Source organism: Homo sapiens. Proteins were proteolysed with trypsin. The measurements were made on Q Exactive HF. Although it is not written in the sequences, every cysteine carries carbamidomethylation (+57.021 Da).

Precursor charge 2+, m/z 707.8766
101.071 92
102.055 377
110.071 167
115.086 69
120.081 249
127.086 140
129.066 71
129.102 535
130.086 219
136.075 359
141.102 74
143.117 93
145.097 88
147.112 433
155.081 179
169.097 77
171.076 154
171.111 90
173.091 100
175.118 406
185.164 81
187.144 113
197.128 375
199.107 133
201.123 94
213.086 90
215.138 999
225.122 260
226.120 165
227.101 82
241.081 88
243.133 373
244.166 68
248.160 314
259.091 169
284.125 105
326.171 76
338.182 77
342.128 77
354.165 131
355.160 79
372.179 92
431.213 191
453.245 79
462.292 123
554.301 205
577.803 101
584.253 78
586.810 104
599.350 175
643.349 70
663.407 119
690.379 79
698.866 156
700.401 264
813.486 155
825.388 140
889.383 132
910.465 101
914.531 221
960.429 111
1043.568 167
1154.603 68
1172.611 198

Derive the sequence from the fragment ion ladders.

Charge 2+ and m/z 707.8766 put the neutral mass of the precursor at 1413.739 Da.

From the C-terminus, the y series, with water plus one proton (19.018) as its origin:
y1 147.112: +128.094 = K
y2 248.160: +101.048 = T
y4 462.292: +214.132 = tentatively L/I + T, order unknown
y5 599.350: +137.058 = H
y6 700.401: +101.051 = T
y7 813.486: +113.085 = L/I
y8 914.531: +101.045 = T
y9 1043.568: +129.037 = E
y10 1172.611: +129.043 = E
MH+ - last y ion: 242.13 = tentatively E + L/I, or K + N, order unknown

b series, N-terminal residue first, counted from a proton (1.007):
b2 243.133: +242.126 = tentatively E + L/I, or K + N, order unknown
b3 372.179: +129.046 = E

From these steps alone: [242.126 Da]EETLTH[214.132 Da]TK. L = Leu or Ile.

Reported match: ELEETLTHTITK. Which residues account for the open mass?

- EL: calculated 242.127, observed 242.126
- TI: calculated 214.132, observed 214.132
The peptide's calculated mass is 1413.735 Da.

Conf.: 0.99
Identified fragments:
147.112	y1
248.160	y2
462.292	y4
599.350	y5
700.401	y6
813.486	y7
914.531	y8
1043.568	y9
1172.611	y10
586.810	y10^2
643.349	y11^2
243.133	b2
372.179	b3
129.102	y1-18
130.086	y1-17
1154.603	y10-18
577.803	y10-18^2
225.122	b2-18
354.165	b3-18
584.253	b5-18
102.055	a1
215.138	a2
698.866	precursor-18^2
241.081	internal EE-18
259.091	internal EE
453.245	internal TLTH
110.071	imm(H)